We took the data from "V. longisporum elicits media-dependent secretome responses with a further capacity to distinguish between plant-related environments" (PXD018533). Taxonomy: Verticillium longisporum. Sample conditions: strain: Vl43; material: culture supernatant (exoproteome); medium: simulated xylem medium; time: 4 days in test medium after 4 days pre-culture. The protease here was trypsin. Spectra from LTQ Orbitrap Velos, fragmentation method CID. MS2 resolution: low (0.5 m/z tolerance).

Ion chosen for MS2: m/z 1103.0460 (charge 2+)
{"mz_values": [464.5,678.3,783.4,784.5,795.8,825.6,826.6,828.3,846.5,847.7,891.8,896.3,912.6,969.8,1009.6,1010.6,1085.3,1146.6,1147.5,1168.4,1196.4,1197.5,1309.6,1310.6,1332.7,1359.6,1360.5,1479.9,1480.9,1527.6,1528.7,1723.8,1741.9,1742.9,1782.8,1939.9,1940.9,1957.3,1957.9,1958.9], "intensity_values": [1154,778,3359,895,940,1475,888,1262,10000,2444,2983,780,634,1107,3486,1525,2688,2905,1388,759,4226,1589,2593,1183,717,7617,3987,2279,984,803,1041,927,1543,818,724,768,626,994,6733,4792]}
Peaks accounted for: 464.5: y4; 678.3: y6; 783.4: b9; 784.5: b9+i; 846.5: y8; 847.7: y8+i; 891.8: y16²⁺; 896.3: b10; 969.8: y18²⁺; 1009.6: y9; 1010.6: y9+i; 1146.6: y10; 1147.5: y10+i; 1168.4: a12; 1196.4: b12; 1197.5: b12+i; 1309.6: y11; 1310.6: y11+i; 1359.6: b13; 1360.5: b13+i; 1479.9: y13; 1480.9: y13+i; 1527.6: b15; 1723.8: b17-H2O; 1741.9: b17; 1742.9: b17+i; 1939.9: b19-H2O; 1957.9: b19; 1958.9: b19+i
Peptide: VN(-nh3)AGVSSQGLYHYPATITDTK
How sure: fair
Measured neutral mass: 2204.077 Da